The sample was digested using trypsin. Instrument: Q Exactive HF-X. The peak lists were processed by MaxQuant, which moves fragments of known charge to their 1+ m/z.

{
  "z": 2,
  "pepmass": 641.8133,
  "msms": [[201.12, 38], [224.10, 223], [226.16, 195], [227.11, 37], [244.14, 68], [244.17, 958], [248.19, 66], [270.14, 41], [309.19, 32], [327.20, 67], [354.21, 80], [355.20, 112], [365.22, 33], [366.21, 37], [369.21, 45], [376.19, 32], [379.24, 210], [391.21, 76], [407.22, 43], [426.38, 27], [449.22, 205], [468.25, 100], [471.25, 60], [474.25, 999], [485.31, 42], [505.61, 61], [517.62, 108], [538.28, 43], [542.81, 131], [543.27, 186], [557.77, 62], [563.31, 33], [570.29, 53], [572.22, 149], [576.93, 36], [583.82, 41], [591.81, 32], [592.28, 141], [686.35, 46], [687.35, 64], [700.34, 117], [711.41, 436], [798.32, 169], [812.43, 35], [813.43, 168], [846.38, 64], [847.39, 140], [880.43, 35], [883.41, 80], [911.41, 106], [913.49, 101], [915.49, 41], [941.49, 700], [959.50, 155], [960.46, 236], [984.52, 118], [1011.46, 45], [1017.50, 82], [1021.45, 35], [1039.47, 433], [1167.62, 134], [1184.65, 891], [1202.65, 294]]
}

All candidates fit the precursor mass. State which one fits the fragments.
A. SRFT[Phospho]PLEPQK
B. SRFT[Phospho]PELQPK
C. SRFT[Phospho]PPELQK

The peptide is SRFT[Phospho]PELQPK (B).

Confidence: firm, 99%
Peak assignments:
| m/z | ion |
|---|---|
| 474.25 | b4-H3PO4 |
| 244.17 | y2 |
| 941.49 | b8-H3PO4 |
| 711.41 | y6 |
| 1039.47 | b8 |
| 226.16 | y2-H2O |
| 798.32 | b6 |
| 813.43 | b7-H3PO4 |
| 572.22 | b4 |
| 700.34 | b6-H3PO4 |
| 355.20 | y3-NH3 |
| 911.41 | b7 |
| 468.25 | int(PELQ) |
| 883.41 | a7 |
| 354.21 | y3-H2O |
| 391.21 | b3 |
| 244.14 | b2 |
| 471.25 | b8-H3PO4^2+ |
| 1011.46 | a8 |
| 407.22 | b7-H3PO4^2+ |
| 485.31 | y4 |
| 227.11 | b2-NH3 |
| 1021.45 | b8-H2O |